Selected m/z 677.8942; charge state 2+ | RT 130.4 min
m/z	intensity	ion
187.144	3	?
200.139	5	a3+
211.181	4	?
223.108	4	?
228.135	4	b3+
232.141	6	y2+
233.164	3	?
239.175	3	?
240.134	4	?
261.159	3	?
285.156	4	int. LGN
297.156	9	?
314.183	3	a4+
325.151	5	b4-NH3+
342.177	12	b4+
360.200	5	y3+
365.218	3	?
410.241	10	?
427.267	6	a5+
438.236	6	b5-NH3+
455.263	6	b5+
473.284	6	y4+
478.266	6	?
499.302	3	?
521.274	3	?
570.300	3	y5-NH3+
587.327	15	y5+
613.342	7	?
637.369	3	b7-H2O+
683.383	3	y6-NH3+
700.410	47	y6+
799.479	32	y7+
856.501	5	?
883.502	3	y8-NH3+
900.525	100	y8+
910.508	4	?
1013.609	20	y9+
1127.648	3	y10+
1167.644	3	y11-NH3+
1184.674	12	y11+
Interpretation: GLGNITVLNLQGR
ID confidence: very strong, 99%
Formula: C58H103N19O18; Calculated monoisotopic mass: 1353.7728 Da; Error: +0.7 ppm; Intensity explained: 81%; Backbone bonds with an ion: 10 of 12; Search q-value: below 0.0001; Protein match: TIGR00282 family metallophosphoesterase (CT0357, Q8KFG9); Residues: 113-125; Organism: Chlorobaculum tepidum; Observed mass: 1353.774 Da; Order not fixed by the main ion series: G1-L2, G12-R13

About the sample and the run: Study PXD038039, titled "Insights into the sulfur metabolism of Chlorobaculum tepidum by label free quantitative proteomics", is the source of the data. The sample under study is from Chlorobaculum tepidum TLS. Conditions of this sample: material: whole cell lysate; time: 40 hours post incubation. Proteolysis: trypsin. MS/MS fragmentation: HCD.